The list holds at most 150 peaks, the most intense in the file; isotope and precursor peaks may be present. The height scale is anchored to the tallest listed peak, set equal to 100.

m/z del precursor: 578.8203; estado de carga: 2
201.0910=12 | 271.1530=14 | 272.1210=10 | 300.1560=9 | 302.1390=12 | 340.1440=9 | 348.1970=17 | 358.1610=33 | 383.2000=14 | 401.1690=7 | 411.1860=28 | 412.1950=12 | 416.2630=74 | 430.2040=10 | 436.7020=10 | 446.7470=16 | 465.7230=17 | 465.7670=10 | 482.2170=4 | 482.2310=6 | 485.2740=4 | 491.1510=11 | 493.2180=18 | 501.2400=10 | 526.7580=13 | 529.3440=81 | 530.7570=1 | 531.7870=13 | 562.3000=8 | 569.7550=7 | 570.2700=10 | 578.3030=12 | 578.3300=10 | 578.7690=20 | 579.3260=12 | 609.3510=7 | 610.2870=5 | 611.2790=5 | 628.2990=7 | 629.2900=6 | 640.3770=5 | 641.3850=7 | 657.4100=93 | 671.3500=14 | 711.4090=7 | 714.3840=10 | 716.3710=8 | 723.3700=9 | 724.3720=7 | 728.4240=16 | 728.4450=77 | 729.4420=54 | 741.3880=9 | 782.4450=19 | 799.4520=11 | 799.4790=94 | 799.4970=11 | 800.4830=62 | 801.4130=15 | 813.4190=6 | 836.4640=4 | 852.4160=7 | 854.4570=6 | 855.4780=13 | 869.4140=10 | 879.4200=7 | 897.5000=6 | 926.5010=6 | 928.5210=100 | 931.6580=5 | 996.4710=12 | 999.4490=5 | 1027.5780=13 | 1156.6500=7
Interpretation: EVEAAQLLAGR [confident]
Modified residues: none | Formula: C49H85N15O17 | Precursor mass error: +1.1 ppm | Backbone bonds with an ion: 8 of 10 | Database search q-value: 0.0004 | From protein: Small ribosomal subunit protein bS18c (CHLRE_09g388282v5, A0A2K3DDW6) | Protein positions: 309-319 | Stretches of unproven order: A9-R11
Peak labels:
m/z 300.1560: internal-VEA
m/z 340.1440: b3-H2O
m/z 358.1610: b3
m/z 411.1860: b4-H2O
m/z 416.2630: y4
m/z 482.2310: b5-H2O
m/z 529.3440: y5
m/z 610.2870: b6-H2O
m/z 611.2790: b6-NH3
m/z 628.2990: b6
m/z 640.3770: y6-NH3
m/z 657.4100: y6
m/z 711.4090: y7-NH3
m/z 723.3700: b7-H2O
m/z 724.3720: b7-H2O isotope
m/z 728.4450: y7
m/z 729.4420: y7 isotope
m/z 741.3880: b7
m/z 782.4450: y8-NH3
m/z 799.4790: y8
m/z 800.4830: y8 isotope
m/z 836.4640: b8-H2O
m/z 854.4570: b8
m/z 928.5210: y9
m/z 1027.5780: y10

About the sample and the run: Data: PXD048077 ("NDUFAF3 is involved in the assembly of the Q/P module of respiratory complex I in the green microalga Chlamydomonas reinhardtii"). The biological material was derived from Chlamydomonas reinhardtii. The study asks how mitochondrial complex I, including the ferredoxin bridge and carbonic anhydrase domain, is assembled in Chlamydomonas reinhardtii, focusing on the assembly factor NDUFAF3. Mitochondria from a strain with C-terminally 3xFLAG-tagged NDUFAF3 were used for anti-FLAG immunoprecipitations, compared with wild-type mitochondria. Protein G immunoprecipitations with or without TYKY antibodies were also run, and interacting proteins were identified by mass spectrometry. The digesting enzyme was trypsin. The experiment used Q Exactive as its mass spectrometer.